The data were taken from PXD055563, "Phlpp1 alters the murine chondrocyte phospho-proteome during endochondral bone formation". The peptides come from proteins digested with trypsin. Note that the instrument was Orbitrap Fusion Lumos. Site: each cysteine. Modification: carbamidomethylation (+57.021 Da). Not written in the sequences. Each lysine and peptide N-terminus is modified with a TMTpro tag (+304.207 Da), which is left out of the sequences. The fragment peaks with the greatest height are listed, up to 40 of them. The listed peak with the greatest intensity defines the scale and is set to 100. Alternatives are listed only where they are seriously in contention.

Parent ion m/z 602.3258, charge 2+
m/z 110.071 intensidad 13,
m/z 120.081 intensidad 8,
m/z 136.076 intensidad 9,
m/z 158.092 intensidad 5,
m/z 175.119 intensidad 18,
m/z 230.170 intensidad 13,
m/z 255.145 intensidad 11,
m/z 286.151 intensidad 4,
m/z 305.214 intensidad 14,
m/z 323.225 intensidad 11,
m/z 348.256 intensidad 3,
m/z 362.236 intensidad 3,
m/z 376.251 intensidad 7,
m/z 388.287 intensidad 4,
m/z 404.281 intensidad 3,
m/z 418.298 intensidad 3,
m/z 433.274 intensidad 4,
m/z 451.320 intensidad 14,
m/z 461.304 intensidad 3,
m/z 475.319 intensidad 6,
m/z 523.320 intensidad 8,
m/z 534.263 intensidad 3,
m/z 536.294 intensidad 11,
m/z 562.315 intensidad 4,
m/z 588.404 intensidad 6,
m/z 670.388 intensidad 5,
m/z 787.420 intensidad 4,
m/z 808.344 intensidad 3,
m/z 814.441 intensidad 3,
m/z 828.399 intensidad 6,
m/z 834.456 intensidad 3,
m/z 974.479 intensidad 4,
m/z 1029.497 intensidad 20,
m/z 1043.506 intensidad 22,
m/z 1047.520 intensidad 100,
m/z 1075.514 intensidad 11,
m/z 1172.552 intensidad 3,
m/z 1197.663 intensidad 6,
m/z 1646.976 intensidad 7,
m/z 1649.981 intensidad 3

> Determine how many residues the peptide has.
8 residues long.

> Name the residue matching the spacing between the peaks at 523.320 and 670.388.
A gap of 147.068 fits phenylalanine (F), residue mass 147.068.

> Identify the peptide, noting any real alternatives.
AFFSGSQR (0.99)

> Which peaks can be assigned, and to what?
175.119 y1, 305.214 intact tag, 523.320 b2, 120.081 immonium F, 376.251 b1, 828.399 y7, 158.092 y1-NH3, 670.388 b3, 286.151 y2-NH3, 814.441 b5, 348.256 a1, 534.263 y5

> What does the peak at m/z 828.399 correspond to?
m/z: 828.399 | Ion: y7 | Description: the last 7 residues (FFSGSQR), charge 1+

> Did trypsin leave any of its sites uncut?
Missed sites: 0.

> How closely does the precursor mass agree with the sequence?
The computed m/z is 602.3257; the error is therefore +0.2 ppm.